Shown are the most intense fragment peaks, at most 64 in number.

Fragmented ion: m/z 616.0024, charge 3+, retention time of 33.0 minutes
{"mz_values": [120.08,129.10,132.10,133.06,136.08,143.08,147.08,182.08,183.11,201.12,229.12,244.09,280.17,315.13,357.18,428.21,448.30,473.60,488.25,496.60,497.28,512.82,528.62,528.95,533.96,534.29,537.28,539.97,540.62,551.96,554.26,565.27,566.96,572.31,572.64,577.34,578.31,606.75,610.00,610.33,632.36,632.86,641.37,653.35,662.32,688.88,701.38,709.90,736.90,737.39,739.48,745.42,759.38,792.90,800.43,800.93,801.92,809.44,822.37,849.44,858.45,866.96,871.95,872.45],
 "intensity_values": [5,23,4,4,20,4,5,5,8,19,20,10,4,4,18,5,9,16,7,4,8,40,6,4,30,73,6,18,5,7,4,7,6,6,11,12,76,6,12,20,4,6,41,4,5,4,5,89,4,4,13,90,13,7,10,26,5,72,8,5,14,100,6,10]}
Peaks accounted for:
y1+: 132.10
y6+: 739.48
y7++: 448.30
y8++: 512.82
y9++: 577.34
y10++: 641.37
y11++: 709.90
y12++: 745.42
y12+++: 497.28
y13++: 809.44
y13+++: 539.97
y14++: 866.96
y14+++: 578.31
b2+: 229.12
b3+: 357.18
b4+: 428.21
b5+: 565.27
b7+: 822.37
b9++: 554.26
y10-H2O++: 632.36
y10-NH3++: 632.86
y11-NH3++: 701.38
y12-NH3++: 736.90
y13-H2O++: 800.43
y13-NH3++: 800.93
y14-NH3++: 858.45
b13-NH3++: 792.90
b14-NH3++: 849.44
a2+: 201.12
a5+: 537.28
precursor-H2O+++: 610.00
precursor-NH3+++: 610.33
int(DQ): 244.09
int(DQA): 315.13
Hits: {"IDQAHQEERPIRQIL": 0.99}
Mods: none
Monoisotopic mass: 1844.9857 Da
Precursor mass error: -0.2 ppm
Matched intensity: 72%
Cleavages seen: 10 of 14
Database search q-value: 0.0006
From protein: Eukaryotic translation initiation factor 3 subunit K (EIF3K, Q9UBQ5)
Cleavage: one end was not made by the enzyme

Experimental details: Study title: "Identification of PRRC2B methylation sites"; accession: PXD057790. Sample origin: Homo sapiens. Sample conditions: strain: HEK 293T; extract: chymotrypsin digest. Protease: chymotrypsin. Instrument: Q Exactive (fragmentation by HCD).